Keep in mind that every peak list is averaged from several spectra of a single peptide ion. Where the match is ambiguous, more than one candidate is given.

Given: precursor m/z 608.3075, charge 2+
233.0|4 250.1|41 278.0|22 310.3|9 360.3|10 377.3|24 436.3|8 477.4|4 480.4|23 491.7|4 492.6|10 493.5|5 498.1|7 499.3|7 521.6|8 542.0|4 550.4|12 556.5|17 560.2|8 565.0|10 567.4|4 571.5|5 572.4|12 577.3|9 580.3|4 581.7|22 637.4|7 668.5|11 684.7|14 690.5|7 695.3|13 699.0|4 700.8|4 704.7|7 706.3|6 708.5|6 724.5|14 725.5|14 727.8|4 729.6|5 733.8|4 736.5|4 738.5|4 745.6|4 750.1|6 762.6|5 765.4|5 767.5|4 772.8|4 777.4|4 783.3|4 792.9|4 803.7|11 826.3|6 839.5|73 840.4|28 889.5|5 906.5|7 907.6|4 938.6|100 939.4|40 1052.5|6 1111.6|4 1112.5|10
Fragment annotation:
y2 310.3
y4 480.4
y6 724.5
y7 839.5
y8 938.6
b3 377.3
b6 736.5
b8 906.5
b3-NH3 360.3
b8-NH3 889.5
b9-NH3 1052.5
a2 250.1
y7 isotope 840.4
b8 isotope 907.6
y8 isotope 939.4
Best hit: NYVDMLGLYK [secure, 99%]
Chemical formula: C56H86N12O16S; Monoisotopic mass: 1214.6005 Da; Bonds covered: 5 of 9

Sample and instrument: Organism of origin: Schizosaccharomyces pombe. Ions fragmented via CID. MS2 resolution: low (0.5 m/z tolerance).